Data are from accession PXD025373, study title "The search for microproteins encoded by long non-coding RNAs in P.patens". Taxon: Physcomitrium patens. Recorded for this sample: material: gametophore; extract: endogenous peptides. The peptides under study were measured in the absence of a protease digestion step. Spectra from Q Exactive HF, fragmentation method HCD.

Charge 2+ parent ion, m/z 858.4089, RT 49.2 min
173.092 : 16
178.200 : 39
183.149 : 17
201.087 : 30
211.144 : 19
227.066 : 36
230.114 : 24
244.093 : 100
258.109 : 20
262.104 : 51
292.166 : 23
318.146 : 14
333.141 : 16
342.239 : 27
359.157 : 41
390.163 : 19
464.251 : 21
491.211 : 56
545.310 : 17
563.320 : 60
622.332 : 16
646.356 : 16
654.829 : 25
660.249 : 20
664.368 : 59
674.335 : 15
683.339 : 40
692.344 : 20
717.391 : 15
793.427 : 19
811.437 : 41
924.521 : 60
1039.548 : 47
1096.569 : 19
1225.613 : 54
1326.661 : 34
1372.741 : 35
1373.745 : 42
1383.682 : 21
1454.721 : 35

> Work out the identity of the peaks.
y2 +EN at 262.104; y3 +A at 333.141; y4 +G at 390.163; y5 +T at 491.211; b2 +AT at 173.092; b4 +YK at 464.251; b5 +V at 563.320; b6 +T at 664.368; b7 +F at 811.437; b8 +L at 924.521; b9 +D at 1039.548; b10 +G at 1096.569; b11 +E at 1225.613; b12 +T at 1326.661; b13 +G at 1383.682; b13²⁺ at 692.344; b14 +A at 1454.721; y2-H2O at 244.093; y7-NH3 at 660.249; b3-H2O at 318.146; b5-H2O at 545.310; b6-H2O at 646.356; b7-H2O at 793.427; b12-H2O²⁺ at 654.829; b13-H2O²⁺ at 683.339; int AE at 201.087; int TGA at 230.114; int GAE at 258.109; int YK at 292.166; int ETGA at 359.157

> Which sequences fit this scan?
ATYKVTFLDGETGAEN 99%

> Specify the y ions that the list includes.
y2, y3, y4 and y5.

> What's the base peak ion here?
At m/z 244.093 the ion is y2-H2O, which denotes the last 2 residues (EN), charge 1+ after loss of water.